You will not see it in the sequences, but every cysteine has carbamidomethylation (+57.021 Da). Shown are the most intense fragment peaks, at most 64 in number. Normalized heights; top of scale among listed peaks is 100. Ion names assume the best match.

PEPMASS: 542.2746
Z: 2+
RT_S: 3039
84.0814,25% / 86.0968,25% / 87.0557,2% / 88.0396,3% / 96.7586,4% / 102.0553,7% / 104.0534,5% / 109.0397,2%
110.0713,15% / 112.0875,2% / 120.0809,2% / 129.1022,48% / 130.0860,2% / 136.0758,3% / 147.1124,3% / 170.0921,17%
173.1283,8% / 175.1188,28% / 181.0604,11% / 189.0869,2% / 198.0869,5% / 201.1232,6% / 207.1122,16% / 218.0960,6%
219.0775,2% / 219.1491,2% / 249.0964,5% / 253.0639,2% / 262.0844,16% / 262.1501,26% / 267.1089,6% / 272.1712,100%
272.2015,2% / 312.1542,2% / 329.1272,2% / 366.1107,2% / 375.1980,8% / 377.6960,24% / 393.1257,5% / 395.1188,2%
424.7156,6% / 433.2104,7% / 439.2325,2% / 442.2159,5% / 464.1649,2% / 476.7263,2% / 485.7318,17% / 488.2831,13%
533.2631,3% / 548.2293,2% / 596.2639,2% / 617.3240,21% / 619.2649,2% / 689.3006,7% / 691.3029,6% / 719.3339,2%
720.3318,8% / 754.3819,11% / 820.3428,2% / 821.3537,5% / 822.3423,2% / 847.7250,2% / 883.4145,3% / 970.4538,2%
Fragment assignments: imm L/I = 86.0968, imm E = 102.0553, imm H = 110.0713, imm R-NH3 = 112.0875, a2 = 173.1283, y1 = 175.1188, b2 = 201.1232, b3-H2O = 312.1542, y3 = 375.1980, y6^2 = 377.6960, y7-H2O^2 = 433.2104, y7^2 = 442.2159, y8-H2O^2 = 476.7263, y8^2 = 485.7318, y4 = 488.2831, p-H2O^2 = 533.2631, b5 = 596.2639, y5 = 617.3240, y6 = 754.3819, y8 = 970.4538
Assignment: LSEHELAER (very strong)
Modified residues: none
Calculated mass: 1082.5356 Da
Backbone bonds with an ion: 7 of 8
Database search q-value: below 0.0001
Neutral mass: 1082.535 Da
Order not shown by the fragments: A7-E8
Likely co-fragmented peptide: NM(+15.99)MAACDPR (2+, m/z 541.22): b2 = 262.0844, y2 = 272.1712, b3 = 393.1257, b4 = 464.1649, y6 = 689.3006, y7 = 820.3428

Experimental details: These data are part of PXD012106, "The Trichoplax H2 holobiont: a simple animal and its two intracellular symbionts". The analysed material came from Trichoplax sp. H2. Conditions of this sample: material: whole animals. The peptides come from proteins digested with trypsin. Instrument and fragmentation method: Q Exactive, HCD.